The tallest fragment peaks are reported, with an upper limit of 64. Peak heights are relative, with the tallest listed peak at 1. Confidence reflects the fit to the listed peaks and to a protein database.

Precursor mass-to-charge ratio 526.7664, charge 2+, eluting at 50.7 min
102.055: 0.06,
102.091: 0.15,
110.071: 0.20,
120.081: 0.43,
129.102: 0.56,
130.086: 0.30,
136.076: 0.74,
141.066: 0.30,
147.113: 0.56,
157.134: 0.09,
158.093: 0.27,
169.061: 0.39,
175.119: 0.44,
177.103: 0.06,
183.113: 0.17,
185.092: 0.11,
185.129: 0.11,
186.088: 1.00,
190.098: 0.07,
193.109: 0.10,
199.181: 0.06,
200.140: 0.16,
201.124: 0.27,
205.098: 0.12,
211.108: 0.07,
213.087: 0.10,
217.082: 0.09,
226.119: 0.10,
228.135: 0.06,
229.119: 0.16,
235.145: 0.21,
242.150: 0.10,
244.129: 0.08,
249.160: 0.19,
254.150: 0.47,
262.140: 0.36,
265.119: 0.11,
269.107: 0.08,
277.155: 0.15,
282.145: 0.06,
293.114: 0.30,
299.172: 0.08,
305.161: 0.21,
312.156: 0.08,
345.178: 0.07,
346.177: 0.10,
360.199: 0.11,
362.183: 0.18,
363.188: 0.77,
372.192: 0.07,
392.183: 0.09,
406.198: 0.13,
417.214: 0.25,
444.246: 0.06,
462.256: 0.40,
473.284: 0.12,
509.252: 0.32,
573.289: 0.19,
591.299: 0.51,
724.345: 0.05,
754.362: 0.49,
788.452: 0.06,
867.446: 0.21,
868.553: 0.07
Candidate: ANLYEVTDK
Conf.: 0.99
Modifications: none; Calculated monoisotopic mass: 1051.5186 Da; Matched intensity: 65%; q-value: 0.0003; Protein: Segregation and condensation protein B (scpB, D5RDX4); Taxon: Fusobacterium nucleatum; Order not fixed by the main ion series: A1-N2
Fragment assignments:
102.055 → imm. E
129.102 → y1-H2O
130.086 → y1-NH3
136.076 → imm. Y
147.113 → y1
158.093 → a2
169.061 → b2-NH3
183.113 → internal VT-H2O
186.088 → b2
200.140 → internal NL-CO
201.124 → internal VT
211.108 → internal EV-H2O
217.082 → internal TD
228.135 → internal NL
229.119 → internal EV
244.129 → y2-H2O
249.160 → internal LY-CO
262.140 → y2
265.119 → internal YE-CO
277.155 → internal LY
282.145 → b3-NH3
293.114 → internal YE
299.172 → b3
345.178 → y3-H2O
363.188 → y3
392.183 → internal YEV
406.198 → internal LYE
444.246 → y4-H2O
462.256 → y4
573.289 → y5-H2O
591.299 → y5
754.362 → y6
867.446 → y7

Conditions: Origin (species): Fusobacterium nucleatum subsp. nucleatum ATCC 23726. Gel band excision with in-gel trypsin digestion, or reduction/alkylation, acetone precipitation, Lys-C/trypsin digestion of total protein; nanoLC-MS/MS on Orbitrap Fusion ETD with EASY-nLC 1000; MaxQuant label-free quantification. The sample: strain: ATCC 23726; material: cells; genome: NZ_CP028109.1. Peptides were generated by digestion with trypsin. Instrument and fragmentation method: Orbitrap Fusion, HCD.